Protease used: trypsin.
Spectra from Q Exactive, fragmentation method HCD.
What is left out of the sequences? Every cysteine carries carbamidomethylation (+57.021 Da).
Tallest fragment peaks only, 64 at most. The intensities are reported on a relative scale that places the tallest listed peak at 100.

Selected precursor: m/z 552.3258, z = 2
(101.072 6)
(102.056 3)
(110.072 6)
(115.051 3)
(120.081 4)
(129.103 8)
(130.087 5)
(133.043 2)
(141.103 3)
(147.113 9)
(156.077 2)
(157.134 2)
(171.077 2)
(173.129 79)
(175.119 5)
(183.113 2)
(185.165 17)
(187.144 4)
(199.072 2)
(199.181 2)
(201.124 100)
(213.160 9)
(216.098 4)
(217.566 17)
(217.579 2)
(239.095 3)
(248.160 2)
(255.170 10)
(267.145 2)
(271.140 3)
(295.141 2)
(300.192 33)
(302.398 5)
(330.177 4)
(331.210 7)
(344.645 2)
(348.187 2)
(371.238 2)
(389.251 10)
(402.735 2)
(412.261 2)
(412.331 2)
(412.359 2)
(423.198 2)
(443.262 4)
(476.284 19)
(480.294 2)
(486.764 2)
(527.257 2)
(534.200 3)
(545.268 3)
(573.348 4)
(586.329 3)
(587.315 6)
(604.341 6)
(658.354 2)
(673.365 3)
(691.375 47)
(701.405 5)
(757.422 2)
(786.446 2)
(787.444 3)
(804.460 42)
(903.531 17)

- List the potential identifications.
  SLVLSQSK[GG]K
Conf.: very strong, 99%
Close rivals: none

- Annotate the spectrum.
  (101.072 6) [imm Q]
(102.056 3) [unknown]
(110.072 6) [unknown]
(115.051 3) [unknown]
(120.081 4) [unknown]
(129.103 8) [y1-H2O]
(130.087 5) [y1-NH3]
(133.043 2) [unknown]
(141.103 3) [unknown]
(147.113 9) [y1]
(156.077 2) [unknown]
(157.134 2) [unknown]
(171.077 2) [unknown]
(173.129 79) [a2]
(175.119 5) [unknown]
(183.113 2) [b2-H2O]
(185.165 17) [int LV-CO]
(187.144 4) [unknown]
(199.072 2) [unknown]
(199.181 2) [unknown]
(201.124 100) [b2]
(213.160 9) [int LV]
(216.098 4) [int SQ]
(217.566 17) [unknown]
(217.579 2) [unknown]
(239.095 3) [unknown]
(248.160 2) [unknown]
(255.170 10) [unknown]
(267.145 2) [unknown]
(271.140 3) [unknown]
(295.141 2) [unknown]
(300.192 33) [b3]
(302.398 5) [unknown]
(330.177 4) [int SK[GG]]
(331.210 7) [unknown]
(344.645 2) [unknown]
(348.187 2) [unknown]
(371.238 2) [y2-H2O]
(389.251 10) [y2]
(402.735 2) [y6 2+]
(412.261 2) [unknown]
(412.331 2) [unknown]
(412.359 2) [unknown]
(423.198 2) [unknown]
(443.262 4) [y7-H2O 2+]
(476.284 19) [y3]
(480.294 2) [unknown]
(486.764 2) [unknown]
(527.257 2) [unknown]
(534.200 3) [unknown]
(545.268 3) [int SQSK[GG]]
(573.348 4) [unknown]
(586.329 3) [y4-H2O]
(587.315 6) [y4-NH3]
(604.341 6) [y4]
(658.354 2) [unknown]
(673.365 3) [y5-H2O]
(691.375 47) [y5]
(701.405 5) [unknown]
(757.422 2) [unknown]
(786.446 2) [y6-H2O]
(787.444 3) [unknown]
(804.460 42) [y6]
(903.531 17) [y7]

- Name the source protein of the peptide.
  Semaphorin-4C (SEMA4C, Q9C0C4), residues 474 to 482.

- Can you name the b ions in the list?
  b2 and b3.

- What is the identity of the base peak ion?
  m/z 201.124 represents b2, namely the first 2 residues (SL), charge 1+.

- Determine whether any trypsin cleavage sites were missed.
  None were missed.